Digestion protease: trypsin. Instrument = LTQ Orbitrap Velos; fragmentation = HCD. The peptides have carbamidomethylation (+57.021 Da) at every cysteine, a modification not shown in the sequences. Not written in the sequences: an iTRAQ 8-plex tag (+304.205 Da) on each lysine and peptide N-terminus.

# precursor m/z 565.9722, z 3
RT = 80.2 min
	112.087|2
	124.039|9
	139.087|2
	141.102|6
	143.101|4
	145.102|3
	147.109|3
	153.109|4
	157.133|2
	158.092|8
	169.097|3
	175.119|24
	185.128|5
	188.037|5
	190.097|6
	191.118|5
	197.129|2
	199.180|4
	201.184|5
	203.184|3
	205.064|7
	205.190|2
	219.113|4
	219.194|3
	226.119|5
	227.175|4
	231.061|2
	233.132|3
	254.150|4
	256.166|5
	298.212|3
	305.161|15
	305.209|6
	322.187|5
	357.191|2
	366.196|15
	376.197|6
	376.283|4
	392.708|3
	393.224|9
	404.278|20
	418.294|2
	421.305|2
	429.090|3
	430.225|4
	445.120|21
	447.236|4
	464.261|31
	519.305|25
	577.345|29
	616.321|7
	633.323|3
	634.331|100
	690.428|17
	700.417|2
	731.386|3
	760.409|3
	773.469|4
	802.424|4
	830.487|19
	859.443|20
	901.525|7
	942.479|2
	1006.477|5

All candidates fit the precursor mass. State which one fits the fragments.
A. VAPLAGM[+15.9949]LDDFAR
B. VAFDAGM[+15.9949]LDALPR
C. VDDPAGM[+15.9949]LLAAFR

The peptide is VDDPAGM[+15.9949]LLAAFR (C). Count the b and y ions that match: 3 for A, 2 for B and 13 for C.

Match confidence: 99%
Peak assignments:
112.087,immonium R-NH3
141.102,PA-CO internal
157.133,LA-CO internal
158.092,y1-NH3+
169.097,PA internal
175.119,y1+
185.128,LA internal
191.118,AF-CO internal
199.180,LL-CO internal
205.064,GM[+15.9949] internal
219.113,AF internal
226.119,PAG internal
227.175,LL internal
231.061,DD internal
256.166,LAA internal
298.212,LLA internal
305.161,y2-NH3+
305.209,tag ion
322.187,y2+
376.197,y3-NH3+
376.283,a1+
393.224,y3+
404.278,b1+
447.236,y4-NH3+
464.261,y4+
519.305,b2+
577.345,y5+
616.321,b3-H2O+
634.331,b3+
690.428,y6+
731.386,b4+
773.469,y7-CH4SO+
802.424,b5+
830.487,y8-CH4SO+
859.443,b6+
901.525,y9-CH4SO+
942.479,b7-CH4SO+
1006.477,b7+